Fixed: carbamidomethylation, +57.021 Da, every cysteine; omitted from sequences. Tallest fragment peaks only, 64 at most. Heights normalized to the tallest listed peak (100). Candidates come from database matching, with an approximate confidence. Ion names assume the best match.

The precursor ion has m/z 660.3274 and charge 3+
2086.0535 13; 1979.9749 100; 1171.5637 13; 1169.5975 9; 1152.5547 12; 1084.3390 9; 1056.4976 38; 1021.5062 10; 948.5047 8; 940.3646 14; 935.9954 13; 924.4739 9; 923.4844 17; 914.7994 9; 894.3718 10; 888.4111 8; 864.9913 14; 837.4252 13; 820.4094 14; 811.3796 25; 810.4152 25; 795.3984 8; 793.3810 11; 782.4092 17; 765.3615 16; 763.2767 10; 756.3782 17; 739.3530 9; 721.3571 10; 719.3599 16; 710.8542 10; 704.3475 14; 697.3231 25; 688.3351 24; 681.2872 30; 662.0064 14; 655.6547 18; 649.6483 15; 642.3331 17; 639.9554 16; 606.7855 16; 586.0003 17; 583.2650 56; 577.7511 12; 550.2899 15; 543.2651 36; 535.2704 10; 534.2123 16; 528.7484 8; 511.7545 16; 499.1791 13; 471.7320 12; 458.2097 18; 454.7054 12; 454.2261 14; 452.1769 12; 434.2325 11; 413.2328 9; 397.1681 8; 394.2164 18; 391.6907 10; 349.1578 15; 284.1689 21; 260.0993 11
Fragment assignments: y2 284.17 | y4 543.27 | y5 642.33 | y6 756.38 | y7^2 471.73 | y8 1056.50 | y8^2 528.75 | y9 1169.60 | b4 454.23 | b5 583.27 | b6 697.32 | b6^2 349.16 | b8 923.48 | y3-H2O 394.22 | y6-NH3 739.35 | y9-NH3 1152.55 | b7-NH3 793.38
ID: KN[Ammonia-loss]DIENILNWNVMQHK
Assignment confidence: 65%
Other contenders: KNDIEN[Ammonia-loss]ILNWNVMQHK (5%); none of these (30%)
Neutral mass: 1977.960 Da

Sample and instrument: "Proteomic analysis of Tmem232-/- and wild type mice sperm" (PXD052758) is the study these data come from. Sample species: Mus musculus. Conditions of this sample: material: sperm from caudal epididymis; time: 8 weeks old; multiplexed genotypes: Tmem232 knockout and wild type. Protein cleavage by trypsin. The data come from timsTOF Pro. Fragments with a clear isotope pattern were recalculated as singly charged ions.